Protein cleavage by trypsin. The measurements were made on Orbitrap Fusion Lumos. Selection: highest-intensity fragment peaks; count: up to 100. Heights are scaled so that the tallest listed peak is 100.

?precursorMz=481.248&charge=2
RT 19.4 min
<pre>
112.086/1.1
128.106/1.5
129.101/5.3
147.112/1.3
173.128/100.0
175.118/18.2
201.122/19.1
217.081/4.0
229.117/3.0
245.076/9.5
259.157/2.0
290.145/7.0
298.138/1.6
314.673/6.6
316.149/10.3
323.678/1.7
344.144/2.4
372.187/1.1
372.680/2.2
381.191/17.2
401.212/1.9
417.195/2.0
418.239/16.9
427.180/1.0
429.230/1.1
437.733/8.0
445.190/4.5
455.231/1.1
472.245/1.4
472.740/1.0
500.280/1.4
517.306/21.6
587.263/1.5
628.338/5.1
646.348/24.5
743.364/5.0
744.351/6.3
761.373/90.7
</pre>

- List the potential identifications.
  SLDEVKDR
Chance of being right: 0.99

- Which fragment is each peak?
  y1 (175.118); y2 (290.145); y3 (418.239); y4 (517.306); y4++ (259.157); y5 (646.348); y5++ (323.678); y6 (761.373); y6++ (381.191); y7++ (437.733); b2 (201.122); b3 (316.149); b4 (445.190); y3-NH3 (401.212); y4-NH3 (500.280); y5-H2O (628.338); y5-H2O++ (314.673); y6-H2O (743.364); y6-NH3 (744.351); y6-H2O++ (372.187); y6-NH3++ (372.680); b3-H2O (298.138); b4-H2O (427.180); a2 (173.128); a4 (417.195); precursor-H2O++ (472.245); precursor-NH3++ (472.740); internal DE-CO (217.081); internal LD (229.117); internal DE (245.076); internal DEV (344.144); immonium R-NH3 (112.086)

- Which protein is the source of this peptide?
  ATP-dependent endonuclease of the OLD family-like protein (Fjoh_3655, A5FDQ0), residues 712 to 719.

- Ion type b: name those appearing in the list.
  b2, b3 and b4.

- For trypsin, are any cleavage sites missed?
  1 skipped, after K6.